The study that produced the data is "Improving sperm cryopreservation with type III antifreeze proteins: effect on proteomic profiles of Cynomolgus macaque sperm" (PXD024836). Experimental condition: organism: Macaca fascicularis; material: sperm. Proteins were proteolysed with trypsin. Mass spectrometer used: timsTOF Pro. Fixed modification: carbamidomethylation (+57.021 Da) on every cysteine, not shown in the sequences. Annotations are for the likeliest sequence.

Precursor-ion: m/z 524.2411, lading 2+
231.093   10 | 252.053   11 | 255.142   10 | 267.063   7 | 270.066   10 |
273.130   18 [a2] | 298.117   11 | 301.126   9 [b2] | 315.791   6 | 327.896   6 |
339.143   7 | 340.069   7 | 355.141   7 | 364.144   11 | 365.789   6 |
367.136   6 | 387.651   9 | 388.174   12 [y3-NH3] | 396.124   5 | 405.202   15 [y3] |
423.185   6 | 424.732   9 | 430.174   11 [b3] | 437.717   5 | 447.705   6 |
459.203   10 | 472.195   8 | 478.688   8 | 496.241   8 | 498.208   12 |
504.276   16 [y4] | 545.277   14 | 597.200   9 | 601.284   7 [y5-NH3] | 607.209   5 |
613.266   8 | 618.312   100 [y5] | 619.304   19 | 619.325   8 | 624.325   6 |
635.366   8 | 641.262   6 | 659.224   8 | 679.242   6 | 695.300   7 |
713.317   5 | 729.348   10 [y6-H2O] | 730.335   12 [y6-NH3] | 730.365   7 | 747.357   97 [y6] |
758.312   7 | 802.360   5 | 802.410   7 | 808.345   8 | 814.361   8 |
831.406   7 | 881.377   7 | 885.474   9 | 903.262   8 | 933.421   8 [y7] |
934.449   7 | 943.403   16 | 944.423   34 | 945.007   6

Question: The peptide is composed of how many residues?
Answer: Length: 8 residues.

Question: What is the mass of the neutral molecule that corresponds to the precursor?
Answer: It comes to 1046.468 Da, via (m/z − 1.00728) × 2.

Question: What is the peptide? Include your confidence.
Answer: NWENVTER
Probability correct: 0.95

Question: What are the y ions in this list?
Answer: y3, y4, y5, y6 and y7.

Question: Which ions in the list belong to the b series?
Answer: b2 and b3.

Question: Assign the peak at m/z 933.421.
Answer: m/z 933.421 represents y7, namely the last 7 residues (WENVTER), charge 1+.